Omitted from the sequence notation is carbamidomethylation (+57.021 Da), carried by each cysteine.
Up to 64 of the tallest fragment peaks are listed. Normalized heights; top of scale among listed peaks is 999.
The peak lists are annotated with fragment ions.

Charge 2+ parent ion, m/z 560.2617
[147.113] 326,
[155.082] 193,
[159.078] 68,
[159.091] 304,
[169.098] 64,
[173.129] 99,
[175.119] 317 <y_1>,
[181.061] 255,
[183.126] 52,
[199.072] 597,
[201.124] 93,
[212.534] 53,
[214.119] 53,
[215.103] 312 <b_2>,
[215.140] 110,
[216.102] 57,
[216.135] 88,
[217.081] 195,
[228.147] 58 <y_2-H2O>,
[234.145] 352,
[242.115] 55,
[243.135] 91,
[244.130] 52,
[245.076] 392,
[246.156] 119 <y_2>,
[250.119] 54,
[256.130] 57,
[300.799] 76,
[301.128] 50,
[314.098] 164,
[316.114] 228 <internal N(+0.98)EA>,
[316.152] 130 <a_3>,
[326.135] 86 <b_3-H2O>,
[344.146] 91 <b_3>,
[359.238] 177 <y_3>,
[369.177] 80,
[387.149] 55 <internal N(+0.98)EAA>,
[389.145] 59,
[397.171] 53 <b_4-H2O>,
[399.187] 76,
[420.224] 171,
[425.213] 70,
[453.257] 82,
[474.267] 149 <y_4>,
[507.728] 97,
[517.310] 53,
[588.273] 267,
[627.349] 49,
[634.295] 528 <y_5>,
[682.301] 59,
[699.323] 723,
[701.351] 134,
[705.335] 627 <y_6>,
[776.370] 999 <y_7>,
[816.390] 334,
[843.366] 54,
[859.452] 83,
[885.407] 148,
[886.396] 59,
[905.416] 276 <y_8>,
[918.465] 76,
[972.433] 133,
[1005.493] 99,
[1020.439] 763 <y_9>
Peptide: VN(+0.98)EAACDIAR
Assignment confidence: near certain, 99%
Competing matches: none close
PTMs: deamidation on N2; Chemical formula: C44H74N14O18S; Calculated mass: 1118.5026 Da; Mass error: +5.6 ppm; Bonds covered: 9 of 9; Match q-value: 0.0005; Order not shown by the fragments: none

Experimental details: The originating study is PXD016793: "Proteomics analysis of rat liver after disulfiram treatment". The analysed material came from Rattus norvegicus. The sample: strain: Sprague-Dawley; material: liver; treatment: none (standard diet alone); dose: 0 mg/kg body weight; medium: standard diet; time: 12 weeks. Proteins were subjected to digestion with trypsin. Fragment spectra were generated by HCD and measured on Q Exactive.